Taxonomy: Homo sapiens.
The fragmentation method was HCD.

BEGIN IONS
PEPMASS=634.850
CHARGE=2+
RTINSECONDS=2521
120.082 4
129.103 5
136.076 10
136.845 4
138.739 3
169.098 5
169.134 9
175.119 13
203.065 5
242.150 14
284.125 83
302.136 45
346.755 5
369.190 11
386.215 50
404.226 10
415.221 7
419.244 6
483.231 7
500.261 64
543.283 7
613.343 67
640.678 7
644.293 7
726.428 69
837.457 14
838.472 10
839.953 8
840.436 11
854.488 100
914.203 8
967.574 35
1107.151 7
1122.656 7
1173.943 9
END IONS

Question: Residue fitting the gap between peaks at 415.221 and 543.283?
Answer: They sit 128.062 apart, and that matches glutamine (Q) (residue mass 128.059).

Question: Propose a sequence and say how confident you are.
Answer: DSVIQLLNPNR
Match confidence: 0.99

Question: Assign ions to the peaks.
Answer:
y(1) 175.119
b(2) 203.065
internal-IQ 242.150
b(3)-H2O 284.125
b(3) 302.136
y(3)-NH3 369.190
y(3) 386.215
b(4) 415.221
y(4)-NH3 483.231
y(4) 500.261
b(5) 543.283
y(5) 613.343
y(6) 726.428
y(7)-NH3 837.457
y(7) 854.488
y(8) 967.574